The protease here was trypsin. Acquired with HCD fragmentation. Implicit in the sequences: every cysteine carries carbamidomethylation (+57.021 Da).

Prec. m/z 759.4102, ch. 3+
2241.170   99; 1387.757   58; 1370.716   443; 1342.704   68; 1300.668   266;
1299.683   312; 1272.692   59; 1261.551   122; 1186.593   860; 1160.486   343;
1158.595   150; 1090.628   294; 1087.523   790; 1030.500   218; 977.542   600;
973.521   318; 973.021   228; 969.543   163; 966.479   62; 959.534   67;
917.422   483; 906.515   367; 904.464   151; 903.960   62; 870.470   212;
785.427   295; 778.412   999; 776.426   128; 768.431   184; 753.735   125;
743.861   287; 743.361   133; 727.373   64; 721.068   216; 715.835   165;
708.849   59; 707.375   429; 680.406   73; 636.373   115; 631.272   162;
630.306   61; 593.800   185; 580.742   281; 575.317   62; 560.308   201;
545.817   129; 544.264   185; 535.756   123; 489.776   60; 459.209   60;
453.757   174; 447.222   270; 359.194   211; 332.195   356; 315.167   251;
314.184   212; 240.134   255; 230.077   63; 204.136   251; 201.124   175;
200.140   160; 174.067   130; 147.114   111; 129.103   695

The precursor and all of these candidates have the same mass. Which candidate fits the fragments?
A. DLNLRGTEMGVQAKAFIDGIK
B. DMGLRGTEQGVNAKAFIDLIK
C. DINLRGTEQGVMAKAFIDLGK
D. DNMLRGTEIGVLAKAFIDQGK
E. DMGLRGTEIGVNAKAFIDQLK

Answer: D
How many b and y ions match? 8 for A, 2 for B, 2 for C, 26 for D and 3 for E.

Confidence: confident
Fragment assignments:
129.103,y1-H2O
147.114,y1
200.140,int AK
204.136,y2
230.077,b2
314.184,y3-H2O
315.167,y3-NH3
332.195,y3
447.222,y4
453.757,y8(2+)
459.209,b8(2+)
535.756,b10-NH3(2+)
544.264,b10(2+)
545.817,y10(2+)
560.308,y5
593.800,b11(2+)
630.306,b5
680.406,y13(2+)
707.375,y6
721.068,y20(3+)
753.735,prec-NH3(3+)
776.426,b15-H2O(2+)
778.412,y7
785.427,b15(2+)
906.515,y8
917.422,b8
959.534,y9-H2O
973.021,b18(2+)
973.521,b18(2+) isotope
977.542,y9
1030.500,b9
1087.523,b10
1090.628,y10
1158.595,a11
1186.593,b11
1299.683,b12
1370.716,b13